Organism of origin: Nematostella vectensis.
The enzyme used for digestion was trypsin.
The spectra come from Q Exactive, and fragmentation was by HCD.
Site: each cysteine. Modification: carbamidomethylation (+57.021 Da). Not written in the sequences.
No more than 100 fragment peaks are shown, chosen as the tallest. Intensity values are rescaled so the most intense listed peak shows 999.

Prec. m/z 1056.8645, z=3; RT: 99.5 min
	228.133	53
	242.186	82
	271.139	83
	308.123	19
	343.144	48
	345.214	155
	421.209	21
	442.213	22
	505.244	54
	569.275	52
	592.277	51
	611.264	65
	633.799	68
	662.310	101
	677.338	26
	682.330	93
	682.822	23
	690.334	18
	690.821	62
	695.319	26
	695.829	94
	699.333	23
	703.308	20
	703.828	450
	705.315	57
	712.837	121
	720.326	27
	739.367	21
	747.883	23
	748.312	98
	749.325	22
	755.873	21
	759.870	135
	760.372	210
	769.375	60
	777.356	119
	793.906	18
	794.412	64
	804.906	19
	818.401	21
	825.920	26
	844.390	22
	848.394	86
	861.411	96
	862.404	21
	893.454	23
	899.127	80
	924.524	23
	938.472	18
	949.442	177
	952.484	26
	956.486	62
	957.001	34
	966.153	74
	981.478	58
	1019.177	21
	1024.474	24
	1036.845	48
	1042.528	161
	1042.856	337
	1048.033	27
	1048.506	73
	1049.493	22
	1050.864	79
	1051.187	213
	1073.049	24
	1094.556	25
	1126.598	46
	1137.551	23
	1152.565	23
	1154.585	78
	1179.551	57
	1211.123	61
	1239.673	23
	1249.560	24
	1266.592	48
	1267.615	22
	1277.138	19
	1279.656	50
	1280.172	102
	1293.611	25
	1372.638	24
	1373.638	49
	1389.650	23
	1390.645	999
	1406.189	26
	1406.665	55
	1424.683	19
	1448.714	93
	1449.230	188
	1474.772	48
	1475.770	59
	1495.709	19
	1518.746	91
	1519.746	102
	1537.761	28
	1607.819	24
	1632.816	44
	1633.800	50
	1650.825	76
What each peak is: {"345.214": "y3", "505.244": "y4", "592.277": "y5", "720.326": "y6", "777.356": "y7", "848.394": "y8", "949.442": "y9", "1048.506": "y10", "1179.551": "y11", "1293.611": "y12", "1390.645": "y13", "695.829": "y13^2+", "1518.746": "y14", "759.870": "y14^2+", "1073.049": "y20^2+", "1154.585": "y21^2+", "1211.123": "y22^2+", "1279.656": "y23^2+", "228.133": "b2", "611.264": "b5", "748.312": "b6", "861.411": "b7", "1024.474": "b8", "1137.551": "b9", "569.275": "b9^2+", "1266.592": "b10", "633.799": "b10^2+", "662.310": "b11^2+", "1424.683": "b12", "712.837": "b12^2+", "1537.761": "b13", "769.375": "b13^2+", "1650.825": "b14", "825.920": "b14^2+", "703.308": "y6-NH3", "1372.638": "y13-H2O", "1373.638": "y13-NH3", "1406.665": "b12-H2O", "703.828": "b12-H2O^2+", "1519.746": "b13-H2O", "760.372": "b13-H2O^2+", "1632.816": "b14-H2O", "1152.565": "b20-NH3^2+", "1050.864": "precursor-H2O^3+", "1051.187": "precursor-NH3^3+", "242.186": "LK internal", "343.144": "PNM internal", "442.213": "PNMV internal"}
Ranked matches:
* (carb)-ALMDHHIYLEGTLLKPNMVTAGQSCPTK | 0.75